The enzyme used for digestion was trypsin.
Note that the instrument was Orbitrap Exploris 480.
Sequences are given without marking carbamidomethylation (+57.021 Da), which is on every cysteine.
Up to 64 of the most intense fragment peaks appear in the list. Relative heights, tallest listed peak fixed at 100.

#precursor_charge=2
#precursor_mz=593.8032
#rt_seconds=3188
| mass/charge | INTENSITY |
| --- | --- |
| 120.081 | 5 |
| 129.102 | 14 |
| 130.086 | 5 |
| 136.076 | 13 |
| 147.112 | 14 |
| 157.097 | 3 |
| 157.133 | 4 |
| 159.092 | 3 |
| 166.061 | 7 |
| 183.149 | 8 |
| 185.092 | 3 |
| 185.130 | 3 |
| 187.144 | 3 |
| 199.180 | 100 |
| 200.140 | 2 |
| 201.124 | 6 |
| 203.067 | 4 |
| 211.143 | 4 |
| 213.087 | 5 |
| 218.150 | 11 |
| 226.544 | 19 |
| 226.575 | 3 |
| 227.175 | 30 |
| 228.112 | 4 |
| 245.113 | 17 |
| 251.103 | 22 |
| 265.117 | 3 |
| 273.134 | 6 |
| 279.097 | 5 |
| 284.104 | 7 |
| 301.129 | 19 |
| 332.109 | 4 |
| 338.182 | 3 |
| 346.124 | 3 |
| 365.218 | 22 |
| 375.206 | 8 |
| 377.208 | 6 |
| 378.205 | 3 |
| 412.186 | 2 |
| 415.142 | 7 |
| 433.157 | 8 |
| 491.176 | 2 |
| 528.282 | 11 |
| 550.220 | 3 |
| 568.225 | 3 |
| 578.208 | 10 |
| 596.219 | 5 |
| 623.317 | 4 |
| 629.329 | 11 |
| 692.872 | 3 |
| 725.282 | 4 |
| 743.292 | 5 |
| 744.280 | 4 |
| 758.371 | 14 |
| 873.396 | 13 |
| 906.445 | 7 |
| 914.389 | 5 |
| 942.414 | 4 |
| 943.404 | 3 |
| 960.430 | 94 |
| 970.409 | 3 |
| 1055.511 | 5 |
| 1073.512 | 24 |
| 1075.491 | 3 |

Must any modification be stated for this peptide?
None.

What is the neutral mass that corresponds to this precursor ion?
Subtract 1.00728 from the m/z and multiply the result by 2: 1185.592 Da.

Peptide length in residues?
Its length is 10 residues.

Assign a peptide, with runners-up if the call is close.
ILSDETYFAK (prob. 99%)

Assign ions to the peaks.
120.081 is immonium F, 129.102 is y1-H2O, 130.086 is y1-NH3, 136.076 is immonium Y, 147.112 is y1, 199.180 is a2, 200.140 is y2-H2O, 201.124 is y2-NH3, 203.067 is SD internal, 218.150 is y2, 227.175 is b2, 265.117 is TY internal, 332.109 is SDE internal, 346.124 is DET internal, 365.218 is y3, 412.186 is TYF internal, 433.157 is SDET internal, 528.282 is y4, 629.329 is y5, 758.371 is y6, 873.396 is y7, 942.414 is y8-H2O, 943.404 is y8-NH3, 960.430 is y8, 1055.511 is y9-H2O, 1073.512 is y9